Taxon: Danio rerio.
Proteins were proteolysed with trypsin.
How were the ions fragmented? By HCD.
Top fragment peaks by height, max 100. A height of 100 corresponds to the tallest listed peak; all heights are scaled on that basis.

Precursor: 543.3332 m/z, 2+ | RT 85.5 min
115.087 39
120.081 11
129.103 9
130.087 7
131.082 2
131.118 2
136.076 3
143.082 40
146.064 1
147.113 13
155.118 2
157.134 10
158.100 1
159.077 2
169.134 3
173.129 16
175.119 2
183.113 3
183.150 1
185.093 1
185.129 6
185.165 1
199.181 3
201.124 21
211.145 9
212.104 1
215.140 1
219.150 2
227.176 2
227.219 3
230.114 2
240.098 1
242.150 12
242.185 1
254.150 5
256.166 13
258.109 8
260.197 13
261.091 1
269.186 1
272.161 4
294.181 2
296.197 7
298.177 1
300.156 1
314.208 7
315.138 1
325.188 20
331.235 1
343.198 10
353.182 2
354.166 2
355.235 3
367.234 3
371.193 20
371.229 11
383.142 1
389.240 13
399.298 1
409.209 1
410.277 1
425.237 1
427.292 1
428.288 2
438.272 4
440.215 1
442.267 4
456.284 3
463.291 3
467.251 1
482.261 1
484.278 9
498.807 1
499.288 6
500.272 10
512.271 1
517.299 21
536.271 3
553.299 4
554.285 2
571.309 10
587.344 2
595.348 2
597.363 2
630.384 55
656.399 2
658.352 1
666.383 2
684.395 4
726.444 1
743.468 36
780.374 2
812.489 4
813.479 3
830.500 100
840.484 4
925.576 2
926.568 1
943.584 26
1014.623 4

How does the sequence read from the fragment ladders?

The neutral mass is 1084.652 Da for the 2+ precursor at m/z 543.3332.

The y-ion series, read from the C-terminus, with a start of 19.018 (water plus a proton):
y1 147.113: +128.095 = K
y2 260.197: +113.084 = L/I
y3 389.240: +129.043 = E
y4 517.299: +128.059 = Q
y5 630.384: +113.085 = L/I
y6 743.468: +113.084 = L/I
y7 830.500: +87.032 = S
y8 943.584: +113.084 = L/I
y9 1014.623: +71.039 = A
MH+ minus the last y ion: 71.04 = A

Stepping through the b ions from the N-terminus, beginning from a proton (1.007):
b2 143.082: +142.075 = a mass that would fit A + A
b3 256.166: +113.084 = L/I
b4 343.198: +87.032 = S
b5 456.284: +113.086 = L/I

Answer: the peptide is AALSILQELK, with calculated mass 1084.649 Da. These steps cannot tell L from I.

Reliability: 0.99
Peak identities: 115.09 a2; 129.10 y1-H2O; 130.09 y1-NH3; 143.08 b2; 147.11 y1; 157.13 internal AL-CO; 173.13 internal LS-CO; 183.11 internal LS-H2O; 185.13 internal AL; 199.18 internal IL-CO; 201.12 internal LS; 227.18 internal IL; 230.11 internal QE-CO; 240.10 internal QE-H2O; 242.15 internal LQ; 242.19 y2-H2O; 254.15 internal ALS-H2O; 256.17 b3; 258.11 internal QE; 260.20 y2; 272.16 internal ALS; 296.20 internal LSI-H2O; 314.21 internal LSI; 325.19 b4-H2O; 343.20 b4; 353.18 internal LQE-H2O; 355.24 internal ILQ; 371.19 internal LQE; 371.23 y3-H2O; 389.24 y3; 427.29 internal LSIL; 428.29 a5; 438.27 b5-H2O; 442.27 internal SILQ; 456.28 b5; 463.29 y8-H2O++; 484.28 internal ILQE; 498.81 y9-H2O++; 499.29 y4-H2O; 500.27 y4-NH3; 517.30 y4; 630.38 y5; 726.44 y6-NH3; 743.47 y6; 812.49 y7-H2O; 813.48 y7-NH3; 830.50 y7; 925.58 y8-H2O; 943.58 y8; 1014.62 y9